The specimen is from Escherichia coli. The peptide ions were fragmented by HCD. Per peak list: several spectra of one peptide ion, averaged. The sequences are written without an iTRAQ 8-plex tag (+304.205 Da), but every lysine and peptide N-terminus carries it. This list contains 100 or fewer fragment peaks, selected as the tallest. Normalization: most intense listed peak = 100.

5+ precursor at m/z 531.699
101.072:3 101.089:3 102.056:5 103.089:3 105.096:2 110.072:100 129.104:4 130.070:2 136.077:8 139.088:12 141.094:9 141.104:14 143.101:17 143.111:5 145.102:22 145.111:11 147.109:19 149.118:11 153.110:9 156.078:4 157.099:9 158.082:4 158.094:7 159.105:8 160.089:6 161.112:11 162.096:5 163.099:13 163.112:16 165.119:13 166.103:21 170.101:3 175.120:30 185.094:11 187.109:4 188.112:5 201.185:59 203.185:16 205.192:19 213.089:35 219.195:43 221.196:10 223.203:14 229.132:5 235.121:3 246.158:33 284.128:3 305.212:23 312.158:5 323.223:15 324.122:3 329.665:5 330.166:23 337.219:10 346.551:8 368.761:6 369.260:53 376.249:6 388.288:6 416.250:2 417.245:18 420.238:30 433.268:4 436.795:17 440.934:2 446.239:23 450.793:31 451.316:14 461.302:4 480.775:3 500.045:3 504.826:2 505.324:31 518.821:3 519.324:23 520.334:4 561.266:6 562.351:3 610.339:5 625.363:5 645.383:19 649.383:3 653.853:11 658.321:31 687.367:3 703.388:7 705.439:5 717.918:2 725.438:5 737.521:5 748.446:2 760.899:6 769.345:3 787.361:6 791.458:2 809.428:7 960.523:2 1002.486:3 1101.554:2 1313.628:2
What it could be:
1. KYHPDVSKEPDAEAR - 99%
Formula: C96[13C]21H188N31[15N]3O35; Theoretical neutral mass: 2653.4592 Da; Protein: Curved DNA-binding protein (cbpA, P36659); Order not fixed by the main ion series: A12-E13
Annotation:
  175.120 y1
  246.158 y2
  446.239 y4
  561.266 y5
  658.321 y6
  329.665 y6^2
  787.361 y7
  610.339 y8^2
  653.853 y9^2
  703.388 y10^2
  760.899 y11^2
  809.428 y12^2
  737.521 b1
  369.260 b1^2
  450.793 b2^2
  519.324 b3^2
  346.551 b3^3
  625.363 b5^2
  417.245 b5^3
  158.094 y1-17
  229.132 y2-17
  769.345 y7-18
  284.128 internal PDA
  312.158 internal PDV
  649.383 internal SKE
  748.446 internal VSKE
  960.523 internal PDVSKE
  102.056 immonium E
  110.072 immonium H
  136.077 immonium Y
  305.212 tag ion